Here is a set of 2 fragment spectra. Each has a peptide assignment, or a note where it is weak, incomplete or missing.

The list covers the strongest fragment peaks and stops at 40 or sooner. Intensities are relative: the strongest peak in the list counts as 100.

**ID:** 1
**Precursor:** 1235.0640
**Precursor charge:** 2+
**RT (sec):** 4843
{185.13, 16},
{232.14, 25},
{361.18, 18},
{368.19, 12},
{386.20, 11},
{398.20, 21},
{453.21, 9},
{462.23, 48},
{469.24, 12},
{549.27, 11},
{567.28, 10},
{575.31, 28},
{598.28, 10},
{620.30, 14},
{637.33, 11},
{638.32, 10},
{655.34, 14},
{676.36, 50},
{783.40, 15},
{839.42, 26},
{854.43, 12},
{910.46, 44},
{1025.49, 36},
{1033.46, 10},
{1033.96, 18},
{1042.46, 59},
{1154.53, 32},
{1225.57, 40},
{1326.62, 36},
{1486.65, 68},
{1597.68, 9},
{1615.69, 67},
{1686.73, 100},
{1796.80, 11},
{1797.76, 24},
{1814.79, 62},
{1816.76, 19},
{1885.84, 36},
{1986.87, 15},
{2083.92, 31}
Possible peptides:
1) ALSNPTAQAEC(cam)TAEDAYTLTEGR 99%
Chemical formula: C101H161N29O41S | Share of listed intensity explained: 94% | Source protein: NAD-dependent malic enzyme, mitochondrial (Me2, Q99KE1) | Residues: 418-440 | Protein's organism: Mus musculus
Assigned peaks: 185.13 b2; 232.14 y2; 361.18 y3; 368.19 b4-18; 386.20 b4; 398.20 internal-PTAQ; 462.23 y4; 469.24 internal-PTAQA; 567.28 b6-17; 575.31 y5; 598.28 internal-PTAQAE; 637.33 b7-18; 638.32 b7-17; 655.34 b7; 676.36 y6; 783.40 b8; 839.42 y7; 854.43 b9; 910.46 y8; 1025.49 y9; 1033.46 y19-18(2+); 1033.96 y19-17(2+); 1042.46 y19(2+); 1154.53 y10; 1225.57 y11; 1326.62 y12; 1486.65 y13; 1597.68 y14-18; 1615.69 y14; 1686.73 y15; 1797.76 y16-17; 1814.79 y16; 1885.84 y17; 1986.87 y18; 2083.92 y19

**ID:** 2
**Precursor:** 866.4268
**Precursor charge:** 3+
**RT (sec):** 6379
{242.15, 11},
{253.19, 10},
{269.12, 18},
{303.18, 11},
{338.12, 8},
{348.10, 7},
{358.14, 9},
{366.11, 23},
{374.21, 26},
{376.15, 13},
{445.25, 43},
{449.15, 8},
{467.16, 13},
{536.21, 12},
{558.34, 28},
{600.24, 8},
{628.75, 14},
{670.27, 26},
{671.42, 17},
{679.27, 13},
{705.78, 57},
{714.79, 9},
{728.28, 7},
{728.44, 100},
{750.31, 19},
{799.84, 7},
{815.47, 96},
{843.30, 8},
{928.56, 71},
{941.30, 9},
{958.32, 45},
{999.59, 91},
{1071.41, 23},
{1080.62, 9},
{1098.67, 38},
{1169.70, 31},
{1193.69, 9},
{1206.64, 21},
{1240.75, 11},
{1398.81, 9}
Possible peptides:
1) (ac)-YC(cam)TFNDDIQGTAAVALSGLLAAQR 70%
Assigned peaks: 242.15 internal-IQ; 303.18 y2; 338.12 a2; 348.10 b2-18; 366.11 b2; 374.21 y3; 445.25 y4; 449.15 b3-18; 467.16 b3; 558.34 y5; 671.42 y6; 728.44 y7; 815.47 y8; 843.30 b6; 928.56 y9; 941.30 b7-17; 958.32 b7; 999.59 y10; 1071.41 b8; 1098.67 y11; 1169.70 y12; 1240.75 y13; 1398.81 y15

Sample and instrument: This one is from Mus musculus. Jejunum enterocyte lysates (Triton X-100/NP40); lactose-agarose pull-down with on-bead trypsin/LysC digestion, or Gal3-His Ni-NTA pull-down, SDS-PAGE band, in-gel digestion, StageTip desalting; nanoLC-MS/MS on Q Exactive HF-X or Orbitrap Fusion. Sample conditions: strain: C57BL/6; material: jejunum enterocytes. Protease used: trypsin. Precursor fragmentation: HCD.